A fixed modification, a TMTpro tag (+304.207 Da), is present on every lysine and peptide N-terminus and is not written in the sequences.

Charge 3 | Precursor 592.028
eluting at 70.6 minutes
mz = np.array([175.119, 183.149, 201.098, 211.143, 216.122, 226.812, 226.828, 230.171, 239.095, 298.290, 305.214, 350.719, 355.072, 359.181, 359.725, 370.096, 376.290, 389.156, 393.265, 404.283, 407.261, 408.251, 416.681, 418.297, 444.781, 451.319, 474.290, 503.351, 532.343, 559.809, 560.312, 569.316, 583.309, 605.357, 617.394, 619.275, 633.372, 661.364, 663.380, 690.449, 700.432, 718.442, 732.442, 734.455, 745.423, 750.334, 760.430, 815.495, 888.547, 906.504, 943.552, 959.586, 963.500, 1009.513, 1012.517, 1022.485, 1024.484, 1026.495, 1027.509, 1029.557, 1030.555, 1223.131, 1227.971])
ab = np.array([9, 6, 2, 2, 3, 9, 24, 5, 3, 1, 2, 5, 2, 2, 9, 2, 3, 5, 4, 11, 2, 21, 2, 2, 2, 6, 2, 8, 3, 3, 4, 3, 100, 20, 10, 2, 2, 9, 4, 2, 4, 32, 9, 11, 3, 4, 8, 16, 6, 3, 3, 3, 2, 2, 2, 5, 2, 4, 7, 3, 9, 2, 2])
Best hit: VVNTLGAPID[Dehydrated]GK (leaning)
Neutral mass: 1773.062 Da
Ions assigned: tag ion 305.214 | y4-H2O(2+) 350.719 | y4(2+) 359.725 | a1 376.290 | b1 404.283 | y5(2+) 408.251 | y1 451.319 | b2 503.351 | y3 605.357 | b3 617.394 | a4 690.449 | b4-H2O 700.432 | b4 718.442 | y5 815.495 | b6 888.547 | y7 943.552 | b7 959.586

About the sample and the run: Proteins were cut into peptides with trypsin. MS instrument: Orbitrap Fusion Lumos.